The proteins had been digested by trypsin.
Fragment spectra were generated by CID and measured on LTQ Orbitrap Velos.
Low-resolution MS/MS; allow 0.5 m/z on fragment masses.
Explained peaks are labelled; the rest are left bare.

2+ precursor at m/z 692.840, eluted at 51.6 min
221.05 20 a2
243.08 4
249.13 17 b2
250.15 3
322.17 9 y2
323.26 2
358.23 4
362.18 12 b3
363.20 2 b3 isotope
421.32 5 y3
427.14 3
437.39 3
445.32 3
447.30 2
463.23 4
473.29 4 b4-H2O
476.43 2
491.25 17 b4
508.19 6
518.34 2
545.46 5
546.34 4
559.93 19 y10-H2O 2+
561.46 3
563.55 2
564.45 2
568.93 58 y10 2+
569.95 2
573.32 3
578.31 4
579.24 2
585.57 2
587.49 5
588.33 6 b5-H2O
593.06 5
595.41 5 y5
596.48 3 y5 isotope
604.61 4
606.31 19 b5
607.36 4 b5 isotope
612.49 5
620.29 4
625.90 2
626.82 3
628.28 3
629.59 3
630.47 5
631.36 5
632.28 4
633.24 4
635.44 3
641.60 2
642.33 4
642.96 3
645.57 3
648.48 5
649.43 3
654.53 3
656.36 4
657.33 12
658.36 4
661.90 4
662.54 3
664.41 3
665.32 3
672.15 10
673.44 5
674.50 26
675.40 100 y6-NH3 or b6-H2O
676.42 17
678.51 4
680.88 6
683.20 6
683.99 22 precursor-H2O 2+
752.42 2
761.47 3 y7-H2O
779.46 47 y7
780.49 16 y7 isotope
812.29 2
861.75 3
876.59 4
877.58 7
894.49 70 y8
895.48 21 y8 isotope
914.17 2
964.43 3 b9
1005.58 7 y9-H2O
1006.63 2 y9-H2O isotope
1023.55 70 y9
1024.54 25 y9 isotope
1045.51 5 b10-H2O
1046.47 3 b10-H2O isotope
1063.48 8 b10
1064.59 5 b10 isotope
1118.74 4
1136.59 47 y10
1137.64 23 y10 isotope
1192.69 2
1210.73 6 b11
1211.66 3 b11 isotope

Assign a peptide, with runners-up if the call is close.
TFIEDSPSSVFR (very high)

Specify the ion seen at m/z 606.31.
The m/z 606.31 peak is b5, meaning the first 5 residues (TFIED), charge 1+.

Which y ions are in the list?
y2, y3, y5, y7, y8, y9 and y10.